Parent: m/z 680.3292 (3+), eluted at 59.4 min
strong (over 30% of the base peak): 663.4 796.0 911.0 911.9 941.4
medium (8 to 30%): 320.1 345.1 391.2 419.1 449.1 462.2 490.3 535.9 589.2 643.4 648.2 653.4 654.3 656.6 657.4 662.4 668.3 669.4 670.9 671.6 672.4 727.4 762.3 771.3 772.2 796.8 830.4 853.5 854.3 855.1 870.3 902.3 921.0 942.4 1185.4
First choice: AFDDPDIIHVDDTVDPVR (low)
Peak labels: 449.1: b4 | 668.3: b12-H2O^2 or y6-H2O | 796.0: y14^2 | 853.5: y15^2 | 911.0: y16^2

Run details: The proteins had been digested by trypsin. Precursors were fragmented using CID. Fragment masses are of low resolution, good to about 0.5 m/z.